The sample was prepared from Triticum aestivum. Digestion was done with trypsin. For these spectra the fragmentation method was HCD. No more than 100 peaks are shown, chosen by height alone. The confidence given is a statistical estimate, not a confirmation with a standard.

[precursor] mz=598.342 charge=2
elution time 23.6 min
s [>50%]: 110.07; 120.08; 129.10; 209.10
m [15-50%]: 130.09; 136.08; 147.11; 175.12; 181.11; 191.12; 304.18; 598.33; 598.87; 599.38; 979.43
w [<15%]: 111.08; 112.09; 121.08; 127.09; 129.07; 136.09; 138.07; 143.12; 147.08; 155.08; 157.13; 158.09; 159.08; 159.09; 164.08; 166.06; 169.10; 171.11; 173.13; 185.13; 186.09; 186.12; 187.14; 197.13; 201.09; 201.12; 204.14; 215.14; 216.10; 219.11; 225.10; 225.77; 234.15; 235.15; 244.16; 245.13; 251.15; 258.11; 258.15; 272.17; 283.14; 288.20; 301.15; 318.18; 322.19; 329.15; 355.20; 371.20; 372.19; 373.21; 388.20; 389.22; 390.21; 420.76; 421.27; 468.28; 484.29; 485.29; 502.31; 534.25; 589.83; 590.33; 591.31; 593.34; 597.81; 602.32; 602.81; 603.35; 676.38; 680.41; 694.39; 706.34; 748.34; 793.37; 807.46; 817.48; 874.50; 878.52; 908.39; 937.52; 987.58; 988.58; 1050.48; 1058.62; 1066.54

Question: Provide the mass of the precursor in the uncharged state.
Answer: Taking the proton mass 1.00728 off the m/z and then multiplying by 2 gives 1194.669 Da.

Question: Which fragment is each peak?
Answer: y1 (147.11) | y2 (204.14) | y3 (318.18) | y4 (389.22) | y6 (603.35) | y8 (817.48) | y9 (874.50) | y10 (987.58) | y11 (1058.62) | b2 (209.10) | b3 (322.19) | b6 (593.34) | b7 (694.39) | b8 (807.46) | b9 (878.52) | y1-H2O (129.10) | y1-NH3 (130.09) | y2-H2O (186.12) | y3-NH3 (301.15) | y4-H2O (371.20) | y4-NH3 (372.19) | b3-H2O (304.18) | b7-H2O (676.38) | a2 (181.11) | precursor-NH3++ (589.83) | internal GTIT (373.21) | Imm-H (110.07) | Imm-H iso1 (111.08) | y10 iso1 (988.58)

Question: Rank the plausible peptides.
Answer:
* HALGTITIANGK, probability 99%
Probably co-isolated: FAADSDSELSR (2+), giving y1 (175.12) | b2 (219.11) | y5 (591.31) | y7 (793.37) | y8 (908.39) | y9 (979.43)